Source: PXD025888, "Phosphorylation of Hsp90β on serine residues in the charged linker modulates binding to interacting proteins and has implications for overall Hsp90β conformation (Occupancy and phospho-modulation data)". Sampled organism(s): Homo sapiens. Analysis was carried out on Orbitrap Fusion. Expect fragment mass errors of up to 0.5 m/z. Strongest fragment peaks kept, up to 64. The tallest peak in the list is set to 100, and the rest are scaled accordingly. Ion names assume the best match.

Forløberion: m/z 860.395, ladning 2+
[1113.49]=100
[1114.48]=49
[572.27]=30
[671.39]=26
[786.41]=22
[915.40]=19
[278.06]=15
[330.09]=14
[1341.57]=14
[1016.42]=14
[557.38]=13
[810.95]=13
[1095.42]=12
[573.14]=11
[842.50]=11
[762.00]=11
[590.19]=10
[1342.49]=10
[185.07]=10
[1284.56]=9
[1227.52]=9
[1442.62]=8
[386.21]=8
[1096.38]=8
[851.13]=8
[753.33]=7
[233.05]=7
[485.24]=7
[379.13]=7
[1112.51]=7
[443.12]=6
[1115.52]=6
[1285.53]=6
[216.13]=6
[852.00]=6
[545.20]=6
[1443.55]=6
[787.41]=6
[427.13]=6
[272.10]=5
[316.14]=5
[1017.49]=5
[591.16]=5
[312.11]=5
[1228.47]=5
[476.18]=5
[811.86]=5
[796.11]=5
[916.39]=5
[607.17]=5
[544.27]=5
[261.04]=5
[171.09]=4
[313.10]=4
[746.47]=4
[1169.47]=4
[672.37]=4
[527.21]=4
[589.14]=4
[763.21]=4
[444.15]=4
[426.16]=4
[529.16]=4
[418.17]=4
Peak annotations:
| m/z | ion |
|---|---|
| 185.07 | y1 |
| 261.04 | b2-NH3 |
| 272.10 | y2 |
| 278.06 | b2 |
| 379.13 | b3 |
| 386.21 | y3 |
| 418.17 | b4-H2O |
| 476.18 | b5-NH3 |
| 485.24 | y4 |
| 557.38 | y10²⁺ |
| 572.27 | y5 |
| 573.14 | y5 13C |
| 589.14 | b6-H2O |
| 590.19 | b6-NH3 |
| 591.16 | b6-NH3 13C |
| 607.17 | b6 |
| 671.39 | y6 or y13²⁺ |
| 786.41 | y7 |
| 915.40 | y8 |
| 1016.42 | y9 |
| 1017.49 | y9 13C |
| 1095.42 | y10-H2O |
| 1113.49 | y10 |
| 1114.48 | y10 13C |
| 1227.52 | y11 |
| 1228.47 | y11 13C |
| 1284.56 | y12 |
| 1285.53 | y12 13C |
| 1341.57 | y13 |
| 1342.49 | y13 13C |
| 1442.62 | y14 |
| 1443.55 | y14 13C |
Assignment: YNTGGNPTEDVSVNSR[Label:13C(6)15N(4)], 0.99
Modifications: a heavy SILAC label on R16
Elemental formula: C63[13C]6H108N18[15N]4O29
Source protein: FYN-binding protein 1 (FYB1, O15117)
Position in protein: 4-19
Precursor neutral mass: 1718.775 Da
Residues the ladder does not order: Y1-N2, D10-V11